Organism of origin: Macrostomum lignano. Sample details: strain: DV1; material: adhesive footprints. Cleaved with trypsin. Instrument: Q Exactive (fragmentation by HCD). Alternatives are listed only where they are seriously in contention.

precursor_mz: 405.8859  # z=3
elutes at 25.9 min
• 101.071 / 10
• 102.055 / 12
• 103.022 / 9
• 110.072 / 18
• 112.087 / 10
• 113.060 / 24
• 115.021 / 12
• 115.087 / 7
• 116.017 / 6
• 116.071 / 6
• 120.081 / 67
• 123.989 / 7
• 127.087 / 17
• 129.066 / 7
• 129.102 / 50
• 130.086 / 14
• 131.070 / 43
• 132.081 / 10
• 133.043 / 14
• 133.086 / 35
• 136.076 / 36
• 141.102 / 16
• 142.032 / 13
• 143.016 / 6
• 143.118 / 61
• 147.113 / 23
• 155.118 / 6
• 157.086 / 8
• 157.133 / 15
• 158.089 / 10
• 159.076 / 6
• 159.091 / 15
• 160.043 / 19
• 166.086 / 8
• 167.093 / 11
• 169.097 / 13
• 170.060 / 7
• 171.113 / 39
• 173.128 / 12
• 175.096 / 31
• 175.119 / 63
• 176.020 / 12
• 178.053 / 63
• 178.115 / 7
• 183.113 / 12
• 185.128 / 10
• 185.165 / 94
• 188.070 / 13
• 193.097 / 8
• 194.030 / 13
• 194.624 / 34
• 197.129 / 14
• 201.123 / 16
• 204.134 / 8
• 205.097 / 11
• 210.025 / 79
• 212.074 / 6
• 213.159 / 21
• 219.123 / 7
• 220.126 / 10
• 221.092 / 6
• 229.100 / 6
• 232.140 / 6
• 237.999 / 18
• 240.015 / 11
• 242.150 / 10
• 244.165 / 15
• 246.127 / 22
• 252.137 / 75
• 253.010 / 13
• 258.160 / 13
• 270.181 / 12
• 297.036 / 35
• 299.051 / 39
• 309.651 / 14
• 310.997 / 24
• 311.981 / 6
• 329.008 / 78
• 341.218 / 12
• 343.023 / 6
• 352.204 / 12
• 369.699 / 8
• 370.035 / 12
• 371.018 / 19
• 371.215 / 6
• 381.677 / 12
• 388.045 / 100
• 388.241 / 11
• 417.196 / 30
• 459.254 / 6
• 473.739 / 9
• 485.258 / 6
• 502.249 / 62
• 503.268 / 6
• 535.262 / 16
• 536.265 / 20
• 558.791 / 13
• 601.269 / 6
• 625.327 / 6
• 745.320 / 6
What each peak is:
mz,ion
175.12,y1+
388.24,y3+
194.62,y3++
503.27,y4+
252.14,y4++
309.65,y5++
381.68,y7++
417.20,y8++
473.74,y9++
502.25,y10++
558.79,y11++
213.16,b2+
270.18,b3+
371.22,y3-NH3+
485.26,y4-H2O+
601.27,y5-NH3+
745.32,y7-NH3+
185.17,a2+
242.15,int(GLA)
112.09,R-NH3 immonium
Peptide: VLGLAGSN[+0.9840]DGRR [0.99]
PTMs: deamidation on N8
Formula: C49H86N18O18
Calculated monoisotopic mass: 1214.6367 Da
Precursor error: -0.7 ppm
Intensity explained: 25%
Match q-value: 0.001
Observed mass: 1214.636 Da
Residues whose order the peaks leave open: G6-S7, G10-R11